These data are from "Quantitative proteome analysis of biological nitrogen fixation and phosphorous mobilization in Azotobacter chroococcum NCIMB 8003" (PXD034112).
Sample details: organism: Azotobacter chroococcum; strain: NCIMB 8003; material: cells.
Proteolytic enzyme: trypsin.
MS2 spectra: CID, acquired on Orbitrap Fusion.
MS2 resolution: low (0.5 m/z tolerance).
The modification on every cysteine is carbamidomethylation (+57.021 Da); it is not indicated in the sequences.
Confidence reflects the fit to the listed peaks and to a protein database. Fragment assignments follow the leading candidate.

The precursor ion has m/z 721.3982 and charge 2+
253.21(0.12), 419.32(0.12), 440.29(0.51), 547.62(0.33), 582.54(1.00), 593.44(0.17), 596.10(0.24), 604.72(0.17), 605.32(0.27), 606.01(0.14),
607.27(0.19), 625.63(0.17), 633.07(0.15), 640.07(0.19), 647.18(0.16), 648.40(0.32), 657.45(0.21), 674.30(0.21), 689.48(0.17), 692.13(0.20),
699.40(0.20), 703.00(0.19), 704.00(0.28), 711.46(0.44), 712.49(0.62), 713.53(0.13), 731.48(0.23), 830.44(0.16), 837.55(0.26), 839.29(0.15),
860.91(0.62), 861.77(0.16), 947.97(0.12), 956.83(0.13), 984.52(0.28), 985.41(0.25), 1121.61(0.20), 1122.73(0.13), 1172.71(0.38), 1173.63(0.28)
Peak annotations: [(253.21, "b2-NH3"), (419.32, "b7(2+)"), (605.32, "y5"), (648.40, "b11(2+)"), (657.45, "b6-NH3"), (674.30, "b6"), (712.49, "parent-H2O(2+)"), (837.55, "b7"), (839.29, "y7"), (984.52, "b8"), (1121.61, "b9"), (1122.73, "b9+i"), (1172.71, "y10"), (1173.63, "y10+i")]
Rank 1: IRPHVAYFHSSK
P(correct): 99%
Alternatives: nothing close
Monoisotopic mass: 1440.7626 Da
Mass error: +13.3 ppm
Cleavages seen: 7 of 11
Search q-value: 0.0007
Observed mass: 1440.782 Da
Residues whose order the peaks leave open: I1-R2, P3-V5